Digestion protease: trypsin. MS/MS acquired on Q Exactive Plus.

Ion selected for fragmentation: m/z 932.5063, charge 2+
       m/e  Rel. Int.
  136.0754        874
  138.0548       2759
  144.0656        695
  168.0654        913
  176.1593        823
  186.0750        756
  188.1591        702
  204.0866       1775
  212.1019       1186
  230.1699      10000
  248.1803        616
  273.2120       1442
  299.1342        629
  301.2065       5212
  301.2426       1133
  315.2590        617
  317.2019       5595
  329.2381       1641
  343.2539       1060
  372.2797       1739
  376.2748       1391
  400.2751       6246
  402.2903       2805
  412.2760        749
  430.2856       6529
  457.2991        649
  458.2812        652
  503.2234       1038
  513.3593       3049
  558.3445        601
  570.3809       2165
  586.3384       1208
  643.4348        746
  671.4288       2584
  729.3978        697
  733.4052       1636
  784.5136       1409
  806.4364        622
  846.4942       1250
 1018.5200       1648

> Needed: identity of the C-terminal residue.
Lysine (K)

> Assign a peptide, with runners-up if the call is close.
(tmt)-VQEFIPDEATEK(tmt) (prob. 99%)

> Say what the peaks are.
230.1699 = tag ion; 1018.5200 = y7; 329.2381 = b1; 733.4052 = b4; 376.2748 = y1; 846.4942 = b5; 586.3384 = b3; 301.2426 = a1; 457.2991 = b2; 806.4364 = y5; 558.3445 = a3